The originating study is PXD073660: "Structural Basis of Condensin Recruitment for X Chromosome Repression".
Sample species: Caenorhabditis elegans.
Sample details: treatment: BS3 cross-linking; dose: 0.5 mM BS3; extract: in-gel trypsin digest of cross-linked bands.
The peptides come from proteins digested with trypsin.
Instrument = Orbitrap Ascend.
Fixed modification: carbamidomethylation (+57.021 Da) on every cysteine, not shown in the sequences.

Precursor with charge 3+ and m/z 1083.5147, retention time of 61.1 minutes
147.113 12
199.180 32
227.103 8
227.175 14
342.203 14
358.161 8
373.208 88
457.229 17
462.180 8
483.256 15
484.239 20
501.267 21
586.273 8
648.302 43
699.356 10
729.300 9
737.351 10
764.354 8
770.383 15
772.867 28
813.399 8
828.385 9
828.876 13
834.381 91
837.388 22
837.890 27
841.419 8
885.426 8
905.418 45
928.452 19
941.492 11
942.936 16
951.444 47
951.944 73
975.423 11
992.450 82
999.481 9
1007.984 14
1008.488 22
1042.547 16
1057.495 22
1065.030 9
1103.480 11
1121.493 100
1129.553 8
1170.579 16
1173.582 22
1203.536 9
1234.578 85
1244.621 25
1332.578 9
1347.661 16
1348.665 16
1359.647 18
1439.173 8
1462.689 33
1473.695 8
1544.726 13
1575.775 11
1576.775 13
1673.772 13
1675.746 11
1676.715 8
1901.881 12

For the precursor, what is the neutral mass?
Computed: 3247.522 Da. Method: (m/z − 1.00728) × 3.

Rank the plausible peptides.
1. IIDDLENKTMADNAELDIIESAWM(ox)QPEK, 0.99

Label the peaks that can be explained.
1121.493 → y9+
834.381 → y6+
373.208 → y3+
1234.578 → y10+
992.450 → y8+
951.944 → b17++ isotope
951.444 → b17++
905.418 → y7+
648.302 → y5+
1462.689 → y12+
199.180 → a2+
772.867 → b14++
837.890 → b15++ isotope
1244.621 → b11+
837.388 → b15++
1008.488 → b18++ isotope
1173.582 → b10+
1057.495 → y9-CH4SO+
501.267 → y4+
484.239 → y4-NH3+
928.452 → y8-CH4SO+
1359.647 → b12+
457.229 → b4+
1348.665 → y11+ isotope
942.936 → b17-NH3++
1170.579 → y10-CH4SO+
1042.547 → b9+
1347.661 → y11+
483.256 → y4-H2O+
770.383 → y6-CH4SO+
227.175 → b2+
342.203 → b3+
1007.984 → b18++
828.876 → b15-NH3++
1544.726 → b14+
1673.772 → b15+
1576.775 → y13+ isotope
147.113 → y1+
1901.881 → b17+
1575.775 → y13+
1103.480 → y9-H2O+
975.423 → y8-NH3+
941.492 → b8+
699.356 → b6+
737.351 → b13++
999.481 → b18-NH3++
828.385 → b15-H2O++
1473.695 → b13+
813.399 → b7+
462.180 → internal WM(ox)Q
841.419 → y7-CH4SO+
358.161 → internal DLE
764.354 → b14-NH3++
227.103 → internal PE

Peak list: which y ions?
y1, y3, y4, y5, y6, y7, y8, y9, y10, y11, y12 and y13.